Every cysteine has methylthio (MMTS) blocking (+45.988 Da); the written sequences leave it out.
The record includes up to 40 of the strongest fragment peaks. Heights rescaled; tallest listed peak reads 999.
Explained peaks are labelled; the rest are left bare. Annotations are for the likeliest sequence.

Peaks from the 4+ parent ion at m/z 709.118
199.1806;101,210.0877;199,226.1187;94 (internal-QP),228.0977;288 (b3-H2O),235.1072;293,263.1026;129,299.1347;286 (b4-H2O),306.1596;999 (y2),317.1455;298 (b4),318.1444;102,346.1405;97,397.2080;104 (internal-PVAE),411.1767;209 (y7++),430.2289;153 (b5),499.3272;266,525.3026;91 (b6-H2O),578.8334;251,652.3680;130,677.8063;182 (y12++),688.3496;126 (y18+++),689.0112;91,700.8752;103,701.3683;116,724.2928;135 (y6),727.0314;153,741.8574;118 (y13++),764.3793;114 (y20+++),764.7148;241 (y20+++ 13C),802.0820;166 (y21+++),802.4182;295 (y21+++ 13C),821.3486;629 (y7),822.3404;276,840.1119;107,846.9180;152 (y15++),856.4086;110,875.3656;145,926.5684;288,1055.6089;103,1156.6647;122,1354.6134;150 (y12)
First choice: GSTAILLDKNQPIKPVAEHPSTDDMR [0.90]
Modified residues: none
Share of listed intensity explained: 60%
Bond coverage: 10 of 25
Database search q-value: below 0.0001
From protein: Uncharacterized protein LOC103524647 isoform X1 (LOC103524647, A0A1S3DUM4)
Position in protein: 32-57
Residues whose order the peaks leave open: G1-A4, L7-D8, K9-Q11, P12-I13, P15-H19, S21-D24, M25-R26

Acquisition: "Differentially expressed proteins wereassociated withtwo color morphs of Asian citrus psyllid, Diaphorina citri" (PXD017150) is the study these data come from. Derived from Diaphorina citri. The digest was prepared with trypsin. Measurements were performed with Q Exactive as the instrument.